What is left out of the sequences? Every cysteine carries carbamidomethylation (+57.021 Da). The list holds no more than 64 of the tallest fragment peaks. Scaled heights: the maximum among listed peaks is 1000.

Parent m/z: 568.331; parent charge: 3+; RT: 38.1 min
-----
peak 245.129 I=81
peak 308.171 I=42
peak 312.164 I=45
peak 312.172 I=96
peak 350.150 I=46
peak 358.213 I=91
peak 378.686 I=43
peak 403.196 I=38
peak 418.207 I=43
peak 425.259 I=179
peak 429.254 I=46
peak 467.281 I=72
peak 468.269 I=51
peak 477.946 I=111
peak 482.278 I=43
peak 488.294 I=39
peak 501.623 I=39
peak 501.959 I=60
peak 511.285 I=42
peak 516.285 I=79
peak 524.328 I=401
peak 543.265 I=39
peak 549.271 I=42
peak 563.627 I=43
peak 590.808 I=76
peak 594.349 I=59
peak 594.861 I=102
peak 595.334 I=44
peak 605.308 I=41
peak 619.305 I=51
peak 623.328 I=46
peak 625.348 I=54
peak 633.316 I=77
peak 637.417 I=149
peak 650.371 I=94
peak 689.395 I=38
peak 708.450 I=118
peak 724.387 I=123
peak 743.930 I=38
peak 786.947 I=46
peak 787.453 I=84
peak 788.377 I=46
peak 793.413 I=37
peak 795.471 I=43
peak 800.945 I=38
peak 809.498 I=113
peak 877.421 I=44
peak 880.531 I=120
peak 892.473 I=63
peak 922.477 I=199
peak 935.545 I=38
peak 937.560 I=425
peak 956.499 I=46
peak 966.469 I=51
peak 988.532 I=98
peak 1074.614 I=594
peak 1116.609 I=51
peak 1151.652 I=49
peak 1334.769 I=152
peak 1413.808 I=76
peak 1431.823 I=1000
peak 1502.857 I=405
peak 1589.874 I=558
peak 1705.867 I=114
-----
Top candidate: LSAPFLHGATALVIHR 99%
PTMs: none; Molecular formula: C79H127N23O19; Calculated monoisotopic mass: 1701.9679 Da; Intensity explained: 70%; Cleavages seen: 14 of 15; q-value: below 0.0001; Protein match: Undecaprenyl-phosphomannose:protein mannosyltransferase (CCNA_00209, A0A0H3C413); Order not shown by the fragments: H15-R16
Peak labels:
-----
peak 245.129 I=81 internal PF
peak 308.171 I=42 internal LHG
peak 312.164 I=45 none
peak 312.172 I=96 y2
peak 350.150 I=46 none
peak 358.213 I=91 internal PFL
peak 378.686 I=43 none
peak 403.196 I=38 internal SAPF
peak 418.207 I=43 none
peak 425.259 I=179 y3
peak 429.254 I=46 none
peak 467.281 I=72 none
peak 468.269 I=51 none
peak 477.946 I=111 y13^3
peak 482.278 I=43 none
peak 488.294 I=39 none
peak 501.623 I=39 y14^3
peak 501.959 I=60 y14^3 isotope
peak 511.285 I=42 none
peak 516.285 I=79 b5
peak 524.328 I=401 y4
peak 543.265 I=39 none
peak 549.271 I=42 none
peak 563.627 I=43 none
peak 590.808 I=76 none
peak 594.349 I=59 y11^2
peak 594.861 I=102 none
peak 595.334 I=44 none
peak 605.308 I=41 none
peak 619.305 I=51 none
peak 623.328 I=46 internal PFLHGA
peak 625.348 I=54 none
peak 633.316 I=77 none
peak 637.417 I=149 y5
peak 650.371 I=94 none
peak 689.395 I=38 none
peak 708.450 I=118 y6
peak 724.387 I=123 none
peak 743.930 I=38 none
peak 786.947 I=46 y15-17^2
peak 787.453 I=84 y15-17^2 isotope
peak 788.377 I=46 none
peak 793.413 I=37 none
peak 795.471 I=43 none
peak 800.945 I=38 none
peak 809.498 I=113 y7
peak 877.421 I=44 none
peak 880.531 I=120 y8
peak 892.473 I=63 none
peak 922.477 I=199 none
peak 935.545 I=38 none
peak 937.560 I=425 y9
peak 956.499 I=46 none
peak 966.469 I=51 none
peak 988.532 I=98 none
peak 1074.614 I=594 y10
peak 1116.609 I=51 none
peak 1151.652 I=49 none
peak 1334.769 I=152 y12
peak 1413.808 I=76 y13-18
peak 1431.823 I=1000 y13
peak 1502.857 I=405 y14
peak 1589.874 I=558 y15
peak 1705.867 I=114 none
-----

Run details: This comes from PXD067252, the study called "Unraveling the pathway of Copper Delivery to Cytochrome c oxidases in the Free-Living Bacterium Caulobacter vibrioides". Sampled organism(s): Caulobacter vibrioides NA1000. Sample conditions: strain: NA1000; material: whole cells. Protein cleavage by trypsin. Acquisition was done on timsTOF Pro.